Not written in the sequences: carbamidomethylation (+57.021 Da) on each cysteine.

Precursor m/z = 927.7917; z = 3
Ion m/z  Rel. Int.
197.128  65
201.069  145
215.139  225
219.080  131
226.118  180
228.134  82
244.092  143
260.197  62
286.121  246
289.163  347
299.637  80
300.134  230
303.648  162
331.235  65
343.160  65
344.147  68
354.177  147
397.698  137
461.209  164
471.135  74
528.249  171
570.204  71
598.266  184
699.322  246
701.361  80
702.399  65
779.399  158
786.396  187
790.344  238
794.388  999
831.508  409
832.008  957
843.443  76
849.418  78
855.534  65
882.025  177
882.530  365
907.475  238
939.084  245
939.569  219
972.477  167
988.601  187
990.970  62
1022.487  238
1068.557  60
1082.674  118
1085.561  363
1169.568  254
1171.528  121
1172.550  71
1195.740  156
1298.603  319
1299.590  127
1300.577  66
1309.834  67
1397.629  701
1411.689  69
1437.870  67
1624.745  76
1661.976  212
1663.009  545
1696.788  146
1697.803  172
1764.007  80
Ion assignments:
m/z 215.139: a2+
m/z 286.121: int PGM
m/z 289.163: y2+
m/z 299.637: y5++
m/z 397.698: y7++
m/z 461.209: y4+
m/z 528.249: int PGMIE
m/z 598.266: y5+
m/z 794.388: y7+
m/z 907.475: y8+
m/z 972.477: b9+
m/z 1085.561: b10+
m/z 1169.568: y10+
m/z 1298.603: y11+
m/z 1411.689: y12+
m/z 1696.788: y15+
m/z 1697.803: y15+ isotope
Ranking:
1. ELAACKIDAIPGMIEFDIPVHGDNR (90%)
Mods: only the fixed ones
Molecular formula: C121H193N33O38S2
Theoretical neutral mass: 2780.3626 Da
Explained intensity: 34%
Cleavages seen: 10 of 24
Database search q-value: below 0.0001
Order not fixed by the main ion series: E1-A9, P11-M13, F16-D17, P19-V20, G22-D23, N24-R25

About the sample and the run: The biological source of the sample is Streptococcus mutans serotype C. Sample conditions: material: cytoplasmic membrane; medium: Terleckyj defined medium; genotype: srtA deletion. Digest: trypsin. Acquisition was done on Q Exactive HF.